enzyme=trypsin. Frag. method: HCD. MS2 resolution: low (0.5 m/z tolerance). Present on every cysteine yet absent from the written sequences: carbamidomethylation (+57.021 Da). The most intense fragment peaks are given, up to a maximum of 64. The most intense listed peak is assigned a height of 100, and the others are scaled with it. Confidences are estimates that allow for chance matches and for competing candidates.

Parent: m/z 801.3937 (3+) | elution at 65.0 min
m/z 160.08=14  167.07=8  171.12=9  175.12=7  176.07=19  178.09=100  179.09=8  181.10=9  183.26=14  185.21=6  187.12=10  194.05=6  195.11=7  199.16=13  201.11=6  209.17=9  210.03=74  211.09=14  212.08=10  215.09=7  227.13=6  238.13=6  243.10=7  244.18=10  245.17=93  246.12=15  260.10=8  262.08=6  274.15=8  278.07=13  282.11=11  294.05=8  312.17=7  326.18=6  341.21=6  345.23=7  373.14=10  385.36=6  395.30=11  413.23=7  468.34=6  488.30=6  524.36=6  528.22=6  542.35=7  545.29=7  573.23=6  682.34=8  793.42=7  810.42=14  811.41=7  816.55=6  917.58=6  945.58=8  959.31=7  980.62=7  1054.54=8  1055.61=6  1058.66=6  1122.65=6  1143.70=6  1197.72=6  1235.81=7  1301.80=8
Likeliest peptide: LPTTLELGHCIIHAENDDKPE [0.99]
Mods: only the fixed ones
Elemental formula: C103H164N28O36S
Mass error: +0.4 ppm
Intensity explained: 26%
Bonds covered: 9 of 20
Order not fixed by the main ion series: L1-T3, L5-C10, A14-D17, P20-E21
Matched peaks: 245.17: y2 | 183.26: a2 | 395.30: b4-H2O | 373.14: y3 | 187.12: y3 2+ | 1054.54: y9 | 413.23: b4 | 1235.81: b11 | 312.17: b3 | 227.13: y2-H2O | 1055.61: y9 M+1 | 917.58: y8 | 488.30: y4 | 1122.65: b10